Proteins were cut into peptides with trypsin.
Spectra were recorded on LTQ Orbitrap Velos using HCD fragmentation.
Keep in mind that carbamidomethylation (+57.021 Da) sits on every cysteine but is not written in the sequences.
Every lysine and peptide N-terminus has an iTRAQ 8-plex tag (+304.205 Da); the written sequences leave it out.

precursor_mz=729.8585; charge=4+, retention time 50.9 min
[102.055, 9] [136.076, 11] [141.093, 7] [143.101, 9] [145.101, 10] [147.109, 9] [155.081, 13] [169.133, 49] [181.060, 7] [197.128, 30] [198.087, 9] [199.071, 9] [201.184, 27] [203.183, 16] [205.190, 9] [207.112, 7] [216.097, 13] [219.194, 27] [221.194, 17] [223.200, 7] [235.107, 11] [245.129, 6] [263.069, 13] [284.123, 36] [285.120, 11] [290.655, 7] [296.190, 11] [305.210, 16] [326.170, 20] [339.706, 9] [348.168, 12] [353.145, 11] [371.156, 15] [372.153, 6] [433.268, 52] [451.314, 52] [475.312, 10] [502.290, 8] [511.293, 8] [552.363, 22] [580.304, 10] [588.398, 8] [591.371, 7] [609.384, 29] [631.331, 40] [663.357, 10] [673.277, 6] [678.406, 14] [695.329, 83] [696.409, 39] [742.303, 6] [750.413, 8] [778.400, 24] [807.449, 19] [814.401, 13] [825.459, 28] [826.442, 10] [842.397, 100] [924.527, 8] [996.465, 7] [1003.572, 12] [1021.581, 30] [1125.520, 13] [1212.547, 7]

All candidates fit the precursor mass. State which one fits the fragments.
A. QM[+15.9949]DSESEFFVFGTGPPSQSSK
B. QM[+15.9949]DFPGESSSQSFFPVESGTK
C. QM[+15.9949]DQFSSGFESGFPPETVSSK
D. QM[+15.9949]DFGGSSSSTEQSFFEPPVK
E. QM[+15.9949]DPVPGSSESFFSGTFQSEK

Choice B (QM[+15.9949]DFPGESSSQSFFPVESGTK). A count of matched b and y ions gives 4 for A, 15 for B, 4 for C, 5 for D and 4 for E.

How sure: 99%
Interpreted peaks:
102.055  E immonium
155.081  int PG
169.133  int PV-CO
197.128  int PV
198.087  int SQ-H2O
207.112  int SF-CO
216.097  int SQ
235.107  int SF
245.129  int FP
263.069  int M[+15.9949]D
284.123  int PGE
296.190  y(3)-H2O^2+
305.210  intact tag
326.170  int PVE
339.706  y(4)-H2O^2+
371.156  int PGES
372.153  int PGES isotope
433.268  b(1)
451.314  y(1)
502.290  y(7)-H2O^2+
511.293  y(7)^2+
552.363  y(2)
580.304  b(2)
591.371  y(3)-H2O
609.384  y(3)
631.331  b(3)-CH4SO
678.406  y(4)-H2O
695.329  b(3)
696.409  y(4)
778.400  b(4)-CH4SO
807.449  y(5)-H2O
814.401  a(4)
825.459  y(5)
842.397  b(4)
924.527  y(6)
996.465  b(6)
1003.572  y(7)-H2O
1021.581  y(7)
1125.520  b(7)
1212.547  b(8)